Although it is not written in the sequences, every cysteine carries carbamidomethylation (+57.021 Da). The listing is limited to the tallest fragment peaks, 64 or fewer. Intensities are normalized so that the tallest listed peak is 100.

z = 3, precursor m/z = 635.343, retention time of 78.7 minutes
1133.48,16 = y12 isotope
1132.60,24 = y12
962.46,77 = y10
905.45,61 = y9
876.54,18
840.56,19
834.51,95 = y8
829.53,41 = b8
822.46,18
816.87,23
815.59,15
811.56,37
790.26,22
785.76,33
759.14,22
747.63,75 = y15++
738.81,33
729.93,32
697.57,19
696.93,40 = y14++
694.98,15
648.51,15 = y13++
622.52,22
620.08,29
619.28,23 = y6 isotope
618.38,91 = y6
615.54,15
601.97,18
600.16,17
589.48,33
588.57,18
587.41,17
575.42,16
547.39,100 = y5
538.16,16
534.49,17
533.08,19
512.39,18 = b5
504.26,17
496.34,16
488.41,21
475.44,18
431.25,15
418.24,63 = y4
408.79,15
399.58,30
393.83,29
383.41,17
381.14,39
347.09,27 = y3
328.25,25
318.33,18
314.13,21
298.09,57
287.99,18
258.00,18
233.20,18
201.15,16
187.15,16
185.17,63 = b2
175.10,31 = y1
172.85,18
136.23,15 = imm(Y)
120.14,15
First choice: LALLTPYGLGASEAEATAR
Certainty: confident, 99%
Modified residues: none
Elemental formula: C84H138N22O28
Theoretical neutral mass: 1903.0051 Da
Intensity explained: 47%
Bonds covered: 14 of 18
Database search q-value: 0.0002
Protein: Putative thiamine-phosphate pyrophosphorylase (TMP pyrophosphorylase) (TMP-PPase) (Thiamine-phosphate synthase) (KEC54_13310, A0A1P8QUG3)
Observed mass: 1903.007 Da

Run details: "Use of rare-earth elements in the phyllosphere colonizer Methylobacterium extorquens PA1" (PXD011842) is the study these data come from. Sample origin: Methylorubrum extorquens PA1. Sample conditions: strain: PA1; material: bacterial cells. Digested with trypsin. Measured on Orbitrap Fusion (HCD). Fragments were measured at unit resolution, so match them within 0.5 m/z.